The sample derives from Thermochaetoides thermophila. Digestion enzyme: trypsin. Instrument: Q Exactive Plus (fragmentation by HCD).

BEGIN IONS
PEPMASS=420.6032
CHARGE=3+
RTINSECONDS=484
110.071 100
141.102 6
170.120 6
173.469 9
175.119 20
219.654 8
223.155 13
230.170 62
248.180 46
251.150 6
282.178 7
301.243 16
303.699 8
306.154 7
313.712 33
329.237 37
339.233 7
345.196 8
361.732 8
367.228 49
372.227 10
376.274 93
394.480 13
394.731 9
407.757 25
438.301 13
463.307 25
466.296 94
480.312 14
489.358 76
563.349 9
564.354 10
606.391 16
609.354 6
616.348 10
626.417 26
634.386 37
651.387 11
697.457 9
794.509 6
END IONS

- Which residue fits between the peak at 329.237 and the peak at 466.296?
  A residue mass of 137.059, that of histidine (H), matches the observed gap of 137.059.

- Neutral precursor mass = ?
  The expression (m/z − 1.00728) × 3 evaluates to 1258.788 Da.

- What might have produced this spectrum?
  * [TMT6plex]-VHPAHIK[TMT6plex] - 99%

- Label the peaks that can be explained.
  y1 +K[TMT6plex] (376.274), y2 +I (489.358), y3 +H (626.417), y3²⁺ (313.712), y4 +A (697.457), y5 +P (794.509), b1 +[TMT6plex]-V (329.237), b2 +H (466.296), b3 +P (563.349), b3²⁺ (282.178), b4 +A (634.386), a1 (301.243), a2 (438.301), a4 (606.391), HI-CO internal (223.155), HI internal (251.150), HPA internal (306.154), imm(H) (110.071), cleaved tag (230.170)

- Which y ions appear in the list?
  y1, y2, y3, y4 and y5.